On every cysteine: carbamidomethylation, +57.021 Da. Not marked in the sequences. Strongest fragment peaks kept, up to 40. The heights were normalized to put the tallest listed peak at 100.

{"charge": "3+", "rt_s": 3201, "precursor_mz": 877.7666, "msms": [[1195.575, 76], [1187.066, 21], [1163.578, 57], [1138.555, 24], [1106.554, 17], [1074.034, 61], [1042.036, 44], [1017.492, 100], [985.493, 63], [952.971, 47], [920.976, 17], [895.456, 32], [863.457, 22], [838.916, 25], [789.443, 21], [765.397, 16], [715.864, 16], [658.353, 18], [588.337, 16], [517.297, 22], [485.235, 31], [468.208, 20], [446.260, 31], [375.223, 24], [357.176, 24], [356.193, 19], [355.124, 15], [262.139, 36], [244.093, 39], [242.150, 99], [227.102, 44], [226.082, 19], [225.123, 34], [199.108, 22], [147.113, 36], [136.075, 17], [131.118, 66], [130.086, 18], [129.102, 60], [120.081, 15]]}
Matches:
- LQNEIEDLM[+15.9949]VDVERSNAAAAALDK (secure, 99%)
Mods: oxidation on M9; Elemental formula: C109H183N31O42S; Monoisotopic mass: 2630.2858 Da; Mass error: -3.0 ppm; Matched intensity: 86%; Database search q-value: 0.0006; Measured neutral mass: 2630.278 Da; Residues the ladder does not order: L1-Q2, V12-A18
Ions assigned: 129.10 is y1-H2O+ | 130.09 is y1-NH3+ | 147.11 is y1+ | 225.12 is b2-NH3+ | 226.08 is internal NE-H2O | 242.15 is b2+ | 244.09 is internal NE | 262.14 is y2+ | 356.19 is b3+ | 357.18 is internal NEI | 375.22 is y3+ | 446.26 is y4+ | 468.21 is b4-NH3+ | 485.24 is b4+ | 517.30 is y5+ | 588.34 is y6+ | 658.35 is y13++ | 715.86 is y14++ | 765.40 is y15++ | 838.92 is y16++ | 863.46 is y17-CH4SO++ | 895.46 is y17++ | 920.98 is y18-CH4SO++ | 952.97 is y18++ | 985.49 is y19-CH4SO++ | 1017.49 is y19++ | 1042.04 is y20-CH4SO++ | 1074.03 is y20++ | 1106.55 is y21-CH4SO++ | 1138.56 is y21++ | 1163.58 is y22-CH4SO++ | 1187.07 is y22-NH3++ | 1195.58 is y22++

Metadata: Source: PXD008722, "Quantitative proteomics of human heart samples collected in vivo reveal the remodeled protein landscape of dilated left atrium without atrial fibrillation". The material is from Homo sapiens. Recorded for this sample: material: right atrium biopsy; clinical group: mitral valve regurgitation; fraction: 11. Digested with trypsin. Recorded with HCD fragmentation (instrument: Q Exactive).